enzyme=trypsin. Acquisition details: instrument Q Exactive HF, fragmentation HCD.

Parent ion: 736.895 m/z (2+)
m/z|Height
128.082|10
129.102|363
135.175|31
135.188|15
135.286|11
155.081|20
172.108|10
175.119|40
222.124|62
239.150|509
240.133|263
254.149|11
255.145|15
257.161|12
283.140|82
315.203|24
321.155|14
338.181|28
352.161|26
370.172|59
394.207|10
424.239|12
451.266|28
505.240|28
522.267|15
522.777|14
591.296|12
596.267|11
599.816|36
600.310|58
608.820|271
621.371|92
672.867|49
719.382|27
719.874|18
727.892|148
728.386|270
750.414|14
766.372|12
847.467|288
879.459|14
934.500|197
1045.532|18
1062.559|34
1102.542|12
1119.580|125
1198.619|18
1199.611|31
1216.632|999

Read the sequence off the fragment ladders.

The precursor's neutral mass is 1471.775 Da, given m/z 736.895 and charge 2+.

y series (read from the C-terminus; start 19.018, water plus a proton):
y1 175.119: +156.101 = R
y2 338.181: +163.062 = Y
y3 451.266: +113.085 = L/I
y5 621.371: +170.105 = a gap consistent with A + V, or G + L/I
y6 750.414: +129.043 = E
y7 847.467: +97.053 = P
y8 934.500: +87.033 = S
y9 1062.559: +128.059 = Q
y10 1119.580: +57.021 = G
y11 1216.632: +97.052 = P
Mass difference, last y ion to MH+: 256.15 = a gap consistent with K + Q

Result: <256.15>PGQSPE<170.105>LYR, incomplete where a mass is shown. Each L may be isoleucine.

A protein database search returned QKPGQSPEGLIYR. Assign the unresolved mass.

QK accounts for the 256.15 gap (calc. 256.154).
GL accounts for the 170.105 gap (calc. 170.106).
Whole peptide: calculated 1471.778 Da, measured 1471.775.

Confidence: 99%
Fragment annotation: {"y1": 175.119, "y2": 338.181, "y3": 451.266, "y5": 621.371, "y6": 750.414, "y7": 847.467, "y7++": 424.239, "y8": 934.500, "y9": 1062.559, "y10": 1119.580, "y11": 1216.632, "y11++": 608.820, "y12++": 672.867, "b2": 257.161, "y2-NH3": 321.155, "y9-NH3": 1045.532, "y9-H2O++": 522.777, "y11-H2O": 1198.619, "y11-NH3": 1199.611, "y11-H2O++": 599.816, "y11-NH3++": 600.310, "b2-H2O": 239.150, "b2-NH3": 240.133, "b4-NH3": 394.207, "b5-NH3": 522.267, "prec-H2O++": 727.892, "prec-NH3++": 728.386, "int. PG": 155.081, "int. PGQ": 283.140, "int. PGQS": 370.172, "int. PGQSPE": 596.267}